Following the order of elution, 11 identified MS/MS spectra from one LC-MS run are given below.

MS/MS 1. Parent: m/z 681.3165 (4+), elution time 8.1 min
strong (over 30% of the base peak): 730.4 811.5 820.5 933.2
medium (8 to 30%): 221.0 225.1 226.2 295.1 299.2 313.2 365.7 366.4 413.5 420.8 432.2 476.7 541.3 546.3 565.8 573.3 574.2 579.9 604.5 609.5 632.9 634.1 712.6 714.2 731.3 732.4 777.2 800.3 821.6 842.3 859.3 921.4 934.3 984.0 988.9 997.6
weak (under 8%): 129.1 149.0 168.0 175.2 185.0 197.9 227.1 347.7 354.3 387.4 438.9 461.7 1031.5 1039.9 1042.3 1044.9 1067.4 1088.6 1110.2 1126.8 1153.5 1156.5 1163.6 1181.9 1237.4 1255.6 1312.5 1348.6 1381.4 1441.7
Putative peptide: SPDQRSEPSDHSTQSPQQPSNGSLR, 0.99
Mods: none
Calculated mass: 2721.2339 Da
Bond coverage: 12 of 24
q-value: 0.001
Annotation: 175.2 y1+; 432.2 y4+; 546.3 y5+; 730.4 y7+; 365.7 y7++; 609.5 y17+++; 185.0 b2+; 800.3 b7+; 712.6 b13++; 777.2 b14++; 820.5 b15++; 579.9 b16+++; 933.2 b17++; 1153.5 y11-NH3+; 811.5 b15-H2O++; 731.3 y7+ isotope

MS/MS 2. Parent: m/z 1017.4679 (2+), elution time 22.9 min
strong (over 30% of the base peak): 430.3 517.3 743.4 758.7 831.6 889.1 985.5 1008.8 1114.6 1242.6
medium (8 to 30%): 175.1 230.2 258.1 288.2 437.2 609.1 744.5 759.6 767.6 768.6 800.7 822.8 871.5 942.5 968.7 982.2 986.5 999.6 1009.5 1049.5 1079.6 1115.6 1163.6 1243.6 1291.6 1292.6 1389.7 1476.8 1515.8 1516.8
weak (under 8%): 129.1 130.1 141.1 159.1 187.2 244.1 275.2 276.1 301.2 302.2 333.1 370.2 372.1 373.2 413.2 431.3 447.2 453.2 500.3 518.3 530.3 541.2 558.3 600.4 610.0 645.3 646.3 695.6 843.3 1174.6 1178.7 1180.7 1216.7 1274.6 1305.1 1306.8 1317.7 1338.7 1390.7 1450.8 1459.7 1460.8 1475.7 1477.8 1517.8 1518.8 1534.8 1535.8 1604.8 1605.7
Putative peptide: AWDGQSFKENQPESPSAR, 0.99
Mods: none
Calculated mass: 2032.9239 Da
Bond coverage: 14 of 17
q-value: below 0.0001
Annotation: 175.1 y1+; 333.1 y3+; 517.3 y5+; 646.3 y6+; 743.4 y7+; 871.5 y8+; 985.5 y9+; 1114.6 y10+; 1242.6 y11+; 1389.7 y12+; 695.6 y12++; 1476.8 y13+; 831.6 y15++; 889.1 y16++; 982.2 y17++; 258.1 b2+; 373.2 b3+; 558.3 b5+; 645.3 b6+; 1049.5 b9+; 1163.6 b10+; 1291.6 b11+; 500.3 y5-NH3+; 1459.7 y13-NH3+; 541.2 b5-NH3+; 1274.6 b11-NH3+; 230.2 a2+; 530.3 a5+; 430.3 y4+ or b4+; 1008.8 precursor-H2O++; 159.1 imm. W; 518.3 y5+ isotope; 744.5 y7+ isotope; 986.5 y9+ isotope; 1115.6 y10+ isotope; 1243.6 y11+ isotope; 1292.6 b11+ isotope; 1390.7 y12+ isotope; 1477.8 y13+ isotope

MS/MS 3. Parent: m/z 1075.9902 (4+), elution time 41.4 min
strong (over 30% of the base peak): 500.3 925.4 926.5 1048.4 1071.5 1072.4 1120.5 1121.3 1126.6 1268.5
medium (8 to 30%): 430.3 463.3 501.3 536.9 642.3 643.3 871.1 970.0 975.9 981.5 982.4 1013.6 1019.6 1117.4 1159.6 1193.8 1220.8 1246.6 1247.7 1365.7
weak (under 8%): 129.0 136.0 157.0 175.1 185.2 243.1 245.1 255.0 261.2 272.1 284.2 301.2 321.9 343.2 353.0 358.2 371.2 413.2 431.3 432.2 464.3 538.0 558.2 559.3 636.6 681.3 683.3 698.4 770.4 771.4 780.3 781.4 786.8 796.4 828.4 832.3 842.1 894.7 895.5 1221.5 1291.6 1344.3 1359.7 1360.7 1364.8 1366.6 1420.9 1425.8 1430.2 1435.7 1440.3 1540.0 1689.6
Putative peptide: RDLDPTPADQYSGPSEHRTFDHSASSSLSSFPGEPDSAPR, 0.99
Mods: none
Calculated mass: 4299.9329 Da
Bond coverage: 13 of 39
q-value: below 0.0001
Annotation: 343.2 y3+; 430.3 y4+; 642.3 y6+; 321.9 y6++; 771.4 y7+; 828.4 y8+; 925.4 y9+; 463.3 y9++; 536.9 y10++; 1159.6 y11+; 1246.6 y12+; 500.3 b4+; 698.4 b6+; 1193.8 b21++; 871.1 b23+++; 1019.6 b28+++; 1048.4 b29+++; 1126.6 b31+++; 1220.8 b34+++; 157.0 y1-H2O+; 681.3 b6-NH3+; 1071.5 precursor-H2O++++; 136.0 imm. Y; 431.3 y4+ isotope; 501.3 b4+ isotope; 643.3 y6+ isotope; 926.5 y9+ isotope; 1247.7 y12+ isotope

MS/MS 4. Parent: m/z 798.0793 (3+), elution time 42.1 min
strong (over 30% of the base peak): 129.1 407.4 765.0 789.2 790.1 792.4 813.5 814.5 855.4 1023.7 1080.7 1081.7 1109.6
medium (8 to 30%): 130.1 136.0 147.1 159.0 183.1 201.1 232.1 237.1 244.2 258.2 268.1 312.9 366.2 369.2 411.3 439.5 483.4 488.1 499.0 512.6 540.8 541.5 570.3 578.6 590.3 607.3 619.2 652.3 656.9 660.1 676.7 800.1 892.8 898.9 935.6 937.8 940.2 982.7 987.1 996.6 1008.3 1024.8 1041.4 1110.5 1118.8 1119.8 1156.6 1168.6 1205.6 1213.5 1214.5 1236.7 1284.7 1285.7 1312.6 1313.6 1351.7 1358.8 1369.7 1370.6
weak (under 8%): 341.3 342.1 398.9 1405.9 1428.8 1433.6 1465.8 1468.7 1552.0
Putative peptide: RTPQEDQWDGVGPIPGLSKSPK, 0.99
Mods: none
Calculated mass: 2391.2183 Da
Bond coverage: 12 of 21
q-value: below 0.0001
Annotation: 147.1 y1+; 244.2 y2+; 813.5 y8+; 407.4 y8++; 1023.7 y10+; 1080.7 y11+; 540.8 y11++; 590.3 y12++; 1236.7 y13+; 619.2 y13++; 1351.7 y14+; 676.7 y14++; 1118.8 y21++; 258.2 b2+; 483.4 b4+; 855.4 b7+; 1041.4 b8+; 1156.6 b9+; 1213.5 b10+; 607.3 b10++; 1312.6 b11+; 656.9 b11++; 1369.7 b12+; 790.1 b14++; 1109.6 y21-H2O++; 129.1 a1+ or y1-H2O+; 792.4 precursor-H2O+++; 159.0 imm. W; 814.5 y8+ isotope; 1024.8 y10+ isotope; 1214.5 b10+ isotope; 1313.6 b11+ isotope; 1370.6 b12+ isotope

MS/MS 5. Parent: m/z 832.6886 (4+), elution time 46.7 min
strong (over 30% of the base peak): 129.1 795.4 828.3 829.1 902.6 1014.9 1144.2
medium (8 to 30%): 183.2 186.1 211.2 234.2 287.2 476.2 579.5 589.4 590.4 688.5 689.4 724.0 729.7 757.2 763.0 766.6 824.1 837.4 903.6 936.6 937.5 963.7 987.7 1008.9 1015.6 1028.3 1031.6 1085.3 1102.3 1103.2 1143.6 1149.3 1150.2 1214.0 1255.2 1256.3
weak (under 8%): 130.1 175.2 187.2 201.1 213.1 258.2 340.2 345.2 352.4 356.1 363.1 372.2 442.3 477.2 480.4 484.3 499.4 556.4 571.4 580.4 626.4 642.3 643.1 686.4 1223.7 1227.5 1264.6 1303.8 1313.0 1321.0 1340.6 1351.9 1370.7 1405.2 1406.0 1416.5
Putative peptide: TGKPLEKENQESLRSLDENQETIVLLESK, 0.99
Mods: none
Calculated mass: 3326.7205 Da
Bond coverage: 15 of 28
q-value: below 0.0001
Annotation: 234.2 y2+; 363.1 y3+; 476.2 y4+; 589.4 y5+; 688.5 y6+; 902.6 y8+; 1031.6 y9+; 1102.3 y19++; 1351.9 y23++; 1014.9 y26+++; 287.2 b3+; 626.4 b6+; 442.3 b8++; 499.4 b9++; 963.7 b17++; 1028.3 b18++; 1085.3 b19++; 724.0 b19+++; 1149.3 b20++; 766.6 b20+++; 1321.0 b23++; 129.1 y1-H2O+; 480.4 b5-NH3+; 1255.2 b22-H2O++; 1214.0 b21++ or y21-H2O++; 828.3 precursor-H2O++++; 689.4 y6+ isotope; 903.6 y8+ isotope

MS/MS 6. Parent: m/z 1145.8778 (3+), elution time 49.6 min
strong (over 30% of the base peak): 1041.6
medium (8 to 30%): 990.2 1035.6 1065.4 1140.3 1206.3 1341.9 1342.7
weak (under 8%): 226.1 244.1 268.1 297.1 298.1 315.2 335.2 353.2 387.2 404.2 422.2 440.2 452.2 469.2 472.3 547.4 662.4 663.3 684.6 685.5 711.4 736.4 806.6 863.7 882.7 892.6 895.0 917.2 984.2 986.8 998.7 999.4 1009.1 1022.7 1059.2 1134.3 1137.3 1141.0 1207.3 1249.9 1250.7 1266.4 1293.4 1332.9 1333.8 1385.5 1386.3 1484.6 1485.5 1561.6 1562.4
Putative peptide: QDAPGPTSPSSPTAVASTQSAEWNKYDDRLMK, 0.90
Mods: none
Calculated mass: 3434.6049 Da
Bond coverage: 11 of 31
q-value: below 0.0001
Annotation: 547.4 y4+; 662.4 y5+; 986.8 y16++; 1206.3 y21++; 1293.4 y23++; 1341.9 y24++; 1385.5 y25++; 990.2 y27+++; 1009.1 y28+++; 1561.6 y29++; 1041.6 y29+++; 244.1 b2+; 315.2 b3+; 1332.9 y24-H2O++; 1035.6 y29-H2O+++ or y29-NH3+++; 1140.3 precursor-H2O+++; 663.3 y5+ isotope

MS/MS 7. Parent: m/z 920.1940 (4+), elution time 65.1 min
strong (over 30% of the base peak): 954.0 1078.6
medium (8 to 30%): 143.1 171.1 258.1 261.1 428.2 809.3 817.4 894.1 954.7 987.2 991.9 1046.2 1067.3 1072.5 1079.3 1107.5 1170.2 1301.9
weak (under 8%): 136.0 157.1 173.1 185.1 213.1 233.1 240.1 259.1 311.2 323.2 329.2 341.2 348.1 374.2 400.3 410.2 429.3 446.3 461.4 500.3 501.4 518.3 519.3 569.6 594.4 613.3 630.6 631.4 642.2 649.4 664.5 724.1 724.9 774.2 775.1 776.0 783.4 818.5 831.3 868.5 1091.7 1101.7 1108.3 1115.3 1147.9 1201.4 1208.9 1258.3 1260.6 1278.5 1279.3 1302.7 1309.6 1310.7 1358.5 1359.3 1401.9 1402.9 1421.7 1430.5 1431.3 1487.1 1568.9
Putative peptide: AVSTSPYLGSLSNGYAHPSGTALHYDDVPCVNGSLK, 0.99
Mods: none
Calculated mass: 3676.7468 Da
Bond coverage: 12 of 35
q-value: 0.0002
Annotation: 518.3 y5+; 817.4 y8+; 1309.6 y12+; 724.1 y13++; 987.2 y19++; 1301.9 y25++; 1401.9 y27++; 954.0 y28+++; 991.9 y29+++; 1078.6 y31+++; 1170.2 y34+++; 171.1 b2+; 258.1 b3+; 446.3 b5+; 954.7 b28+++; 329.2 y3-H2O+; 500.3 y5-H2O+; 240.1 b3-H2O+; 341.2 b4-H2O+; 428.2 b5-H2O+; 1260.6 b13-NH3+; 143.1 a2+; 1072.5 y31-H2O+++ or y31-NH3+++; 1107.5 b23-H2O++ or y32+++; 136.0 imm. Y; 429.3 b5-H2O+ isotope; 519.3 y5+ isotope; 818.5 y8+ isotope; 1310.7 y12+ isotope

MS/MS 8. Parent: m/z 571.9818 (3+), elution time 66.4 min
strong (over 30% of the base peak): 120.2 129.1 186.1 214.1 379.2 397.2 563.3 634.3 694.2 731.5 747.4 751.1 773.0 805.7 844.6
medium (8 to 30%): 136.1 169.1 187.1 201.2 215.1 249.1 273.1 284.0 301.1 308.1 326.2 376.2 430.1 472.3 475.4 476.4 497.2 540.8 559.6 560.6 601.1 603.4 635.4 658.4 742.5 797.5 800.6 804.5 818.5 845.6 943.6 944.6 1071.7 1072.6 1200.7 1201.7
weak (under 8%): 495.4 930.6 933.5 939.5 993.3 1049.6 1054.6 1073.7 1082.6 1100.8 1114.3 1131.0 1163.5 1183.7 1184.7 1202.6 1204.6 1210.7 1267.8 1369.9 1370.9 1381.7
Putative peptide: NVNWEQVIQQVTKK, 0.99
Mods: none
Calculated mass: 1712.9210 Da
Bond coverage: 11 of 13
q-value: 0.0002
Annotation: 376.2 y3+; 475.4 y4+; 603.4 y5+; 731.5 y6+; 844.6 y7+; 943.6 y8+; 472.3 y8++; 1071.7 y9+; 1200.7 y10+; 601.1 y10++; 694.2 y11++; 751.1 y12++; 800.6 y13++; 214.1 b2+; 129.1 y1-H2O+; 1054.6 y9-NH3+; 1183.7 y10-NH3+; 497.2 b4-NH3+; 186.1 a2+; 845.6 y7+ isotope; 944.6 y8+ isotope; 1072.6 y9+ isotope; 1184.7 y10-NH3+ isotope; 1201.7 y10+ isotope

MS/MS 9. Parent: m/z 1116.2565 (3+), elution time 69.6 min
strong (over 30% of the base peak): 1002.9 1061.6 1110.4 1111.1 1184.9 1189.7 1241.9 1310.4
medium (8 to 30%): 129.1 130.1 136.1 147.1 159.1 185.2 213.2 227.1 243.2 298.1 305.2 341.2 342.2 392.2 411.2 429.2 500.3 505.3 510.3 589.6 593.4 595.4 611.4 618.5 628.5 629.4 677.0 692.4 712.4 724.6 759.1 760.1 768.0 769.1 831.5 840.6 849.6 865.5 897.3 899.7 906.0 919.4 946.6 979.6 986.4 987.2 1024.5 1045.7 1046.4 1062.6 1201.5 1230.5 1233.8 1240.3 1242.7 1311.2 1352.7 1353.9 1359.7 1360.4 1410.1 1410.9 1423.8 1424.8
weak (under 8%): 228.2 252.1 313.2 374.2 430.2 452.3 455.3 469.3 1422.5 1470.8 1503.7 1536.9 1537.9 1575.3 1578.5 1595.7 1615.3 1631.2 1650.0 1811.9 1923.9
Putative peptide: VLESVTVHNPENQSYLIAYKDSQLIISSAK, 0.99
Mods: none
Calculated mass: 3345.7456 Da
Bond coverage: 22 of 29
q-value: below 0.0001
Annotation: 147.1 y1+; 305.2 y3+; 392.2 y4+; 505.3 y5+; 618.5 y6+; 946.6 y9+; 1061.6 y10+; 1189.7 y11+; 595.4 y11++; 1352.7 y12+; 1423.8 y13+; 712.4 y13++; 1536.9 y14+; 1650.0 y15+; 1184.9 y21++; 1241.9 y22++; 1310.4 y23++; 1359.7 y24++; 1410.1 y25++; 1002.9 y27+++; 1045.7 y28+++; 213.2 b2+; 342.2 b3+; 429.2 b4+; 629.4 b6+; 865.5 b8+; 979.6 b9+; 724.6 b13++; 768.0 b14++; 849.6 b15++; 906.0 b16++; 1201.5 b21++; 129.1 y1-H2O+; 374.2 y4-H2O+; 411.2 b4-H2O+; 510.3 b5-H2O+; 611.4 b6-H2O+; 840.6 b15-H2O++; 185.2 a2+; 500.3 a5+; 677.0 y12++ or y18+++; 1110.4 precursor-H2O+++; 136.1 imm. Y; 1062.6 y10+ isotope; 1353.9 y12+ isotope; 1424.8 y13+ isotope; 1537.9 y14+ isotope

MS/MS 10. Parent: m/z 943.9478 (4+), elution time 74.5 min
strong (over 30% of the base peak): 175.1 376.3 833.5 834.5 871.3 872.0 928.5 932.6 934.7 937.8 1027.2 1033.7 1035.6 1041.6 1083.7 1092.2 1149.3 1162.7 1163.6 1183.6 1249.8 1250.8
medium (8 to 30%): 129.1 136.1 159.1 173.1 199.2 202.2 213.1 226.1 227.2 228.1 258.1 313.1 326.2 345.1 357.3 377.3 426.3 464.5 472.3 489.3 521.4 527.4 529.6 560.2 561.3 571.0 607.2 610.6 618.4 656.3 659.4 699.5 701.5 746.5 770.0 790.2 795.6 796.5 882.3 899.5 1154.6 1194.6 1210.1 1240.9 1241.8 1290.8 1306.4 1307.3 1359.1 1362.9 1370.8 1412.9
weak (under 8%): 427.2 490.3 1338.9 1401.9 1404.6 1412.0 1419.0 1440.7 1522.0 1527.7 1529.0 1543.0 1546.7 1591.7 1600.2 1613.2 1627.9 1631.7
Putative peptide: HFNQEGTQLVEESVGHCSSLNSNLETVSQEITQK, 0.98
Mods: none
Calculated mass: 3771.7646 Da
Bond coverage: 16 of 33
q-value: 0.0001
Annotation: 376.3 y3+; 489.3 y4+; 618.4 y5+; 746.5 y6+; 833.5 y7+; 932.6 y8+; 1033.7 y9+; 1162.7 y10+; 527.4 b4+; 656.3 b5+; 357.3 b6++; 1154.6 b10+; 1035.6 b19++; 1092.2 b20++; 1149.3 b21++; 1249.8 b23++; 1306.4 b24++; 871.3 b24+++; 1370.8 b25++; 129.1 y1-H2O+; 258.1 y2-NH3+; 1183.6 b22-H2O++; 377.3 y3+ isotope; 834.5 y7+ isotope; 1163.6 y10+ isotope

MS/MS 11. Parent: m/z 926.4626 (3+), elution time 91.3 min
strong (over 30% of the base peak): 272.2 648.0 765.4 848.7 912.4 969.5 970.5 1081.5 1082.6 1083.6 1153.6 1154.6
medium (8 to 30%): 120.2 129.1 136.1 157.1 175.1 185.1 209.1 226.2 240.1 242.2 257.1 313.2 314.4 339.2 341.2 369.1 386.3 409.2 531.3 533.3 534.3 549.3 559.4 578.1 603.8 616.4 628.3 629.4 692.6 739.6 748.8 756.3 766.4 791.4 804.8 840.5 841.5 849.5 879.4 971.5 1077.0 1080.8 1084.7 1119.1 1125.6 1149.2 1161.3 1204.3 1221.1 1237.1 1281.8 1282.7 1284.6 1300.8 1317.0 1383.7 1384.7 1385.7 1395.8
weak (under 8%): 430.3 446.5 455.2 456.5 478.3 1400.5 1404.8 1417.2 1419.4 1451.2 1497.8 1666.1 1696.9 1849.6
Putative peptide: AHISSQNSELSSAALQALGFCLYNPR, 0.99
Mods: none
Calculated mass: 2776.3603 Da
Bond coverage: 15 of 25
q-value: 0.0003
Annotation: 175.1 y1+; 272.2 y2+; 386.3 y3+; 549.3 y4+; 765.4 y6+; 912.4 y7+; 969.5 y8+; 1082.6 y9+; 1153.6 y10+; 1281.8 y11+; 209.1 b2+; 409.2 b4+; 534.3 b10++; 1154.6 b11+; 578.1 b11++; 1383.7 b14+; 692.6 b14++; 748.8 b15++; 848.7 b17++; 157.1 y1-H2O+; 531.3 y4-H2O+; 478.3 b5-H2O+; 648.0 b13-H2O++; 120.2 imm. F; 136.1 imm. Y; 766.4 y6+ isotope; 970.5 y8+ isotope; 1083.6 y9+ isotope; 1282.7 y11+ isotope; 1384.7 b14+ isotope

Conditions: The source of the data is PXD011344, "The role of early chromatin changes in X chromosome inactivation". The sample is from Mus musculus. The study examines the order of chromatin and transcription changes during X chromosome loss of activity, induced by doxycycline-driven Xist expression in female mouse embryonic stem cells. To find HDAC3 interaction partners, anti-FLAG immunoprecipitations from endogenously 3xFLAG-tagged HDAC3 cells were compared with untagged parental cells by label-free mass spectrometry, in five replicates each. Experimental condition: strain: TX1072 female embryonic stem cell line or derived clone; material: embryonic stem cell nuclear extract; extract: anti-FLAG immunoprecipitation, on-bead digest. The digest was prepared with trypsin. The instrument was Orbitrap Fusion, and the fragmentation method was HCD. MS2 resolution: low (0.5 m/z tolerance).